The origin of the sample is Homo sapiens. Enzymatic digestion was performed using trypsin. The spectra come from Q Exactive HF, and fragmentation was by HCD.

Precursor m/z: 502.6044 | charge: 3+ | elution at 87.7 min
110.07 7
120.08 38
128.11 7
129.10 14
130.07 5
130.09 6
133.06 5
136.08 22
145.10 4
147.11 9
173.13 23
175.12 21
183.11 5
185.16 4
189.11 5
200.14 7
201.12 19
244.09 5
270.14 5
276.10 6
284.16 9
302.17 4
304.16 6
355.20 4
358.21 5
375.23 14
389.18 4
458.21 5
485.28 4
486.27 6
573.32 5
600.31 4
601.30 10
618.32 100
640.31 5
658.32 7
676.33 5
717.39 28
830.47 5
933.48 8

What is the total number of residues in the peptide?
Residues: 14.

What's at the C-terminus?
R, that is, arginine.

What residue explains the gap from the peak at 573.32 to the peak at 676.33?
Gap 103.01: cysteine (C), residue mass 103.01.

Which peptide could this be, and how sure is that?
VTSLTACLVDQSLR
Estimated probability: 0.99

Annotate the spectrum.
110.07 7 n/a
120.08 38 n/a
128.11 7 n/a
129.10 14 n/a
130.07 5 n/a
130.09 6 n/a
133.06 5 n/a
136.08 22 n/a
145.10 4 n/a
147.11 9 n/a
173.13 23 a2
175.12 21 y1
183.11 5 b2-H2O
185.16 4 n/a
189.11 5 n/a
200.14 7 n/a
201.12 19 b2
244.09 5 internal-DQ
270.14 5 b3-H2O
276.10 6 internal-TAC
284.16 9 internal-TSL-H2O
302.17 4 internal-TSL
304.16 6 n/a
355.20 4 n/a
358.21 5 y3-NH3
375.23 14 y3
389.18 4 internal-LTAC
458.21 5 n/a
485.28 4 y4-H2O
486.27 6 y4-NH3
573.32 5 b6
600.31 4 y5-H2O
601.30 10 y5-NH3
618.32 100 y5
640.31 5 n/a
658.32 7 b7-H2O
676.33 5 b7
717.39 28 y6
830.47 5 y7
933.48 8 y8

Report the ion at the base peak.
Identity of m/z 618.32: y5 - the last 5 residues (DQSLR), charge 1+.

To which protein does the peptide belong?
Thy-1 membrane glycoprotein (THY1, P04216), residues 22 to 35.

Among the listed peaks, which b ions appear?
b2, b6 and b7.